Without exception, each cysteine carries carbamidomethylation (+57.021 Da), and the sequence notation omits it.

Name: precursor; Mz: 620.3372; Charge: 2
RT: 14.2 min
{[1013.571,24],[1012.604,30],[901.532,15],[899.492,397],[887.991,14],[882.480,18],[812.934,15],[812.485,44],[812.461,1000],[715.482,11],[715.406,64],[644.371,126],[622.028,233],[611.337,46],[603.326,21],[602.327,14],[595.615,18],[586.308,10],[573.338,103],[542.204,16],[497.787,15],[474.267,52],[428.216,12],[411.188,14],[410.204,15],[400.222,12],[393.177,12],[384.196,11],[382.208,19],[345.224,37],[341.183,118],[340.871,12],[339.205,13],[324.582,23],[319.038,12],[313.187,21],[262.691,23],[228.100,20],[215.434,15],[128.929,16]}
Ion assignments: [(345.224, "y3+"), (474.267, "y4+"), (573.338, "y5+"), (644.371, "y6+"), (715.406, "y7+"), (812.461, "y8+"), (899.492, "y9+"), (228.100, "b2+"), (341.183, "b3+"), (428.216, "b4+"), (882.480, "y9-NH3+"), (497.787, "y10-H2O++"), (410.204, "b4-H2O+"), (411.188, "b4-NH3+"), (313.187, "a3+"), (400.222, "a4+"), (611.337, "parent-H2O++"), (339.205, "int(PAAV)")]
Peptide call: [Formyl]-AQLSPAAVEIGR
Assignment confidence: fairly high, 90%
Elemental formula: C53H90N16O18; Theoretical neutral mass: 1238.6619 Da; Matched intensity: 77%; Backbone bonds with an ion: 8 of 11; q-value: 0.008; Measured neutral mass: 1238.660 Da; Stretches of unproven order: A1-Q2, I10-R12

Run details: Proteolysis: trypsin. The peptide ions were fragmented by CID; the mass spectrometer was timsTOF Pro.